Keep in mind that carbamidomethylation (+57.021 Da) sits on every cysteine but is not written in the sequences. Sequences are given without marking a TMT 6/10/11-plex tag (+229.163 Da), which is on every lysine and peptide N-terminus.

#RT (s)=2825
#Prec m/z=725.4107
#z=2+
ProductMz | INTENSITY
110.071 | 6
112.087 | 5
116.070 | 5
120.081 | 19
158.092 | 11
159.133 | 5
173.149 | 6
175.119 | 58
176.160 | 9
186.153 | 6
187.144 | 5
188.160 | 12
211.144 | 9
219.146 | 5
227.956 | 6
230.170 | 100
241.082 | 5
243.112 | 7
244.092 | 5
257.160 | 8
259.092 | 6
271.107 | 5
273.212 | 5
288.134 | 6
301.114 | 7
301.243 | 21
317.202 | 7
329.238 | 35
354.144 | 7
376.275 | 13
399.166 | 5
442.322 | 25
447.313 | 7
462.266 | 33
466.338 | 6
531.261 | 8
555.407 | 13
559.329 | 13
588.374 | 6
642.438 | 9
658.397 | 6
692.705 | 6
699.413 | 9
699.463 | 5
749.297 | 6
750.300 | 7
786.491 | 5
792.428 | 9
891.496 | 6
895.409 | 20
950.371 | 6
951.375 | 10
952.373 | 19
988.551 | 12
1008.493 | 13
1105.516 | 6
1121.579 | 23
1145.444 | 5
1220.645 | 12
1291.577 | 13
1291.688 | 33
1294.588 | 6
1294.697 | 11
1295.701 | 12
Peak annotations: [(175.119, "y(1)+ +R"), (462.266, "y(4)+ +STV"), (895.409, "y(9)+"), (1008.493, "y(10)+ +I"), (1121.579, "y(11)+ +I"), (329.238, "b(1)+ +V"), (442.322, "b(2)+ +I"), (555.407, "b(3)+ +I"), (642.438, "b(4)+ +S"), (699.463, "b(5)+ +G"), (786.491, "b(6)+ +S"), (988.551, "b(8)+ +SD"), (158.092, "y(1)-NH3+"), (257.160, "y(2)-NH3+"), (301.243, "a(1)+"), (112.087, "Imm-R-NH3"), (230.170, "cleaved tag")]
Top candidate: VIISGSSDSTVR
Assignment confidence: very high
Lower-ranked matches: none in contention
Chemical formula: C58[13C]4H109N16[15N]O22
Calculated monoisotopic mass: 1448.8038 Da
Protein match: Supernumerary limbs, isoform B (slmb, A0A0B4KHK1)
Observed mass: 1448.807 Da

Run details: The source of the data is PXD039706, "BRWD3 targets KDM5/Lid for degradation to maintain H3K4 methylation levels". Sample: Drosophila melanogaster. Recorded for this sample: material: embryos; time: 18-24 h after egg laying; extract: anti-HA immunoprecipitation; mixed conditions: BRWD3-HA IP and Oregon-R control IP, 3 replicates each. Proteins were subjected to digestion with trypsin. Note that the data were acquired on Orbitrap Fusion with HCD fragmentation.